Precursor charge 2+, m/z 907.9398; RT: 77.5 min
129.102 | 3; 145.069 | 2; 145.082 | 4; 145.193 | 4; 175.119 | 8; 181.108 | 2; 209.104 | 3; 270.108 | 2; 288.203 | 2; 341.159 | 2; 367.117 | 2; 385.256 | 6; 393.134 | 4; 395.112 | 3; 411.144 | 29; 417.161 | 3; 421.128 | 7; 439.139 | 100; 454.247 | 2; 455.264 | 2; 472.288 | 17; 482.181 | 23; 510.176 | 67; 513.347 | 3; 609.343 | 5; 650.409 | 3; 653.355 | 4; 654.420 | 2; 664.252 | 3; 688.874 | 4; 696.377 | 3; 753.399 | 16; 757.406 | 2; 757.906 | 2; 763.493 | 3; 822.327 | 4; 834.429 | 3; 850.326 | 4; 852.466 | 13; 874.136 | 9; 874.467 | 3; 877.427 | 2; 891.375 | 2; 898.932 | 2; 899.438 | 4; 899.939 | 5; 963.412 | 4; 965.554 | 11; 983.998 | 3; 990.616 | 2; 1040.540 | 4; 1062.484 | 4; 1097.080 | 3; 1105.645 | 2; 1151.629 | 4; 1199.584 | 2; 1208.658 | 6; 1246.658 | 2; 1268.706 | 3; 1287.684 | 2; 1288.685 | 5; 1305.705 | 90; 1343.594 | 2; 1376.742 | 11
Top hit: C[Pyro-carbamidomethyl]GTHAPGWIVGSHPSLR (0.70)
Precursor neutral mass: 1813.865 Da
Labelled peaks:
m/z 175.119: y1
m/z 181.108: internal HA-CO
m/z 209.104: internal HA
m/z 288.203: y2
m/z 341.159: internal PGW
m/z 411.144: a4
m/z 421.128: b4-H2O
m/z 439.139: b4
m/z 454.247: internal PGWI
m/z 455.264: y4-NH3
m/z 472.288: y4
m/z 482.181: a5
m/z 510.176: b5
m/z 609.343: y5
m/z 653.355: y12++
m/z 664.252: b7
m/z 688.874: y13++
m/z 696.377: y6
m/z 753.399: y7
m/z 757.406: y14++
m/z 757.906: y14++ iso1
m/z 850.326: b8
m/z 852.466: y8
m/z 898.932: prec-H2O++
m/z 899.438: prec-H2O++ iso1
m/z 899.939: prec-H2O++ iso2
m/z 963.412: b9
m/z 965.554: y9
m/z 1062.484: b10
m/z 1151.629: y10
m/z 1208.658: y11
m/z 1287.684: y12-H2O
m/z 1288.685: y12-NH3
m/z 1305.705: y12
m/z 1343.594: b13
m/z 1376.742: y13

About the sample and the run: The sample was taken from Nematostella vectensis. The proteins had been digested by trypsin. Data were collected with HCD fragmentation on Q Exactive.